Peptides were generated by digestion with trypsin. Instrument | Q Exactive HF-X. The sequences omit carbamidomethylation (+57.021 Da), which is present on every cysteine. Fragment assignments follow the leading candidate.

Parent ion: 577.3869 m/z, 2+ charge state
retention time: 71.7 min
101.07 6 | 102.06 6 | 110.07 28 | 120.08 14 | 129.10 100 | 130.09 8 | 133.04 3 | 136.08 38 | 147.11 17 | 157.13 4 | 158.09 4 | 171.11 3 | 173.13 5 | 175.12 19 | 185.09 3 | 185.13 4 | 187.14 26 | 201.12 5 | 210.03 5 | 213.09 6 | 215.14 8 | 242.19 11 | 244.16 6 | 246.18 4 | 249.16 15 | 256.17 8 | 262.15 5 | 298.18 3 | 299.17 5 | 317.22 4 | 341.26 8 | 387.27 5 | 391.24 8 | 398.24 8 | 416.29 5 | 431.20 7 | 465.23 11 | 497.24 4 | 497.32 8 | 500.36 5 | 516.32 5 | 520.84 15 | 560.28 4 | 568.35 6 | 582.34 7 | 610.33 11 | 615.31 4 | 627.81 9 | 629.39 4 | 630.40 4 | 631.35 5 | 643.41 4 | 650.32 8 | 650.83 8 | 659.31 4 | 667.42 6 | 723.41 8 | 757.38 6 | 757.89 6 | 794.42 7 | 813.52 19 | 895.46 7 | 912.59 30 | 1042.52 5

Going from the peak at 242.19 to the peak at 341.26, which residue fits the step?
Difference 99.07, in line with valine (V) (residue mass 99.07).

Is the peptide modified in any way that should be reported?
No, none.

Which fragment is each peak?
101.07 imm Q | 129.10 y1-H2O | 130.09 y1-NH3 | 147.11 y1 | 242.19 b2 | 246.18 y2 | 317.22 y3 | 341.26 b3 | 416.29 y4 | 520.84 y10^2+ | 643.41 y6 | 813.52 y8 | 912.59 y9

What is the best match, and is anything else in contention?
IKVGLQVVAVK
Assignment confidence: 0.99
Competing matches: none found